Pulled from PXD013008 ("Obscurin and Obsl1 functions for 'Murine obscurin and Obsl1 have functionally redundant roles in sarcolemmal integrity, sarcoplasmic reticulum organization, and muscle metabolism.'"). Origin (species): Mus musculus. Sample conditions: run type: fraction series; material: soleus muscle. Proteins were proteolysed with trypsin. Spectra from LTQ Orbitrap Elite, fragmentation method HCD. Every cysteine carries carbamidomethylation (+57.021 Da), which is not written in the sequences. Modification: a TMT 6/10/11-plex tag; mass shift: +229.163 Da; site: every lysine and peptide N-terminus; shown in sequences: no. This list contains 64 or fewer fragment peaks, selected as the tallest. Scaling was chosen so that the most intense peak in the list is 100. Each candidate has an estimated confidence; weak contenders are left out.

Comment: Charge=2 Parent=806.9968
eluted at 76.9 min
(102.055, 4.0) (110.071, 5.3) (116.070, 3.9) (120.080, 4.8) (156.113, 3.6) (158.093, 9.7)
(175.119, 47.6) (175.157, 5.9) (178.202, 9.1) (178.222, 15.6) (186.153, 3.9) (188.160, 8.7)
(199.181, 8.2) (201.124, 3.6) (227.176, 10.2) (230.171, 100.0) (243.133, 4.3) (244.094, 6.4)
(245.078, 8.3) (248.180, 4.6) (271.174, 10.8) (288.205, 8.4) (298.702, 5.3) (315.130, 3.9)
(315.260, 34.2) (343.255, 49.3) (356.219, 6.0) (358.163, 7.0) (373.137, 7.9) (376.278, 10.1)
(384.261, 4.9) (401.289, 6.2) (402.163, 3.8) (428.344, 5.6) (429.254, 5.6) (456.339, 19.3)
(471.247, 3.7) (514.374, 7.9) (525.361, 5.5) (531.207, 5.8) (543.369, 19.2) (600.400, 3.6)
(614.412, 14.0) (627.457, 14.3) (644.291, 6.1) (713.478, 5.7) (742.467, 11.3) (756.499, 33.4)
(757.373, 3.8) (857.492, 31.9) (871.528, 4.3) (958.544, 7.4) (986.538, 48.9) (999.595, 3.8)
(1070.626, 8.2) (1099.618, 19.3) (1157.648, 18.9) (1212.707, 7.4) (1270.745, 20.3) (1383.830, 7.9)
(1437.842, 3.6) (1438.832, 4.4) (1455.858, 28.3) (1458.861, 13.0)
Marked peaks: y1 = 175.119 | y2 = 288.205 | y3 = 401.289 | y4 = 514.374 | y5 = 627.457 | y6 = 756.499 | y7 = 871.528 | y8 = 999.595 | y9 = 1070.626 | y10 = 1157.648 | y11 = 1270.745 | b1 = 343.255 | b2 = 456.339 | b3 = 543.369 | b4 = 614.412 | b5 = 742.467 | b6 = 857.492 | b7 = 986.538 | b8 = 1099.618 | b9 = 1212.707 | y1-NH3 = 158.093 | y2-NH3 = 271.174 | y3-NH3 = 384.261 | b3-H2O = 525.361 | a1 = 315.260 | a2 = 428.344 | a7 = 958.544 | int IL-CO = 199.181 | int LS = 201.124 | int IL = 227.176 | int EI = 243.133 | int QD = 244.094 | int DE = 245.078 | int AQD = 315.130 | int EIL = 356.219 | int DEI = 358.163 | int QDE = 373.137 | int SAQD = 402.163 | int DEIL = 471.247 | Imm-E = 102.055 | tag ion = 230.171
Hits: {"LLSAQDEILLLR": 0.99}
PTMs: only the fixed ones
Monoisotopic mass: 1611.9762 Da
Precursor error: +1.7 ppm
Backbone bonds with an ion: 11 of 11
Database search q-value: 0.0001
Organism: Mus musculus
Precursor neutral mass: 1611.979 Da
Residues whose order the peaks leave open: none